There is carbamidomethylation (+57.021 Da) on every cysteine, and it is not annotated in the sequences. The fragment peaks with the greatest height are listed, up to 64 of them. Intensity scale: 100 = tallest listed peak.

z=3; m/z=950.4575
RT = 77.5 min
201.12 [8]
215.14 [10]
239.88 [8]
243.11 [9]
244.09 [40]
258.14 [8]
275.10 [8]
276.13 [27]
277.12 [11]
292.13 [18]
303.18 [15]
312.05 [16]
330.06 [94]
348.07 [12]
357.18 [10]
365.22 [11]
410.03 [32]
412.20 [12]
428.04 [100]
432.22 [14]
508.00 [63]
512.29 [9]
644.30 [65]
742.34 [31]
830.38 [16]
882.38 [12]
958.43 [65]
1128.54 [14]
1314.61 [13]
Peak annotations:
303.18,y2 +QR
432.22,y3 +E
644.30,y5 +PD
830.38,y6 +W
958.43,y8 +GA
1128.54,y10 +GI
742.34,b7
365.22,int. PGPL
412.20,int. PWQ
Best hit: DDPGPLFPWQQLAQQGIGAWPDEQR
Assignment confidence: good, 90%
Mass error: -2.2 ppm
Explained intensity: 32%
Cleavages seen: 7 of 24
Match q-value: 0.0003
Observed mass: 2848.351 Da

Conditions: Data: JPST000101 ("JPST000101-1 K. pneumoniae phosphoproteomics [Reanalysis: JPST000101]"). The sample derives from Klebsiella pneumoniae. Conditions of this sample: extract: phosphopeptide enrichment. enzyme=trypsin. Instrument of acquisition: TripleTOF 5600.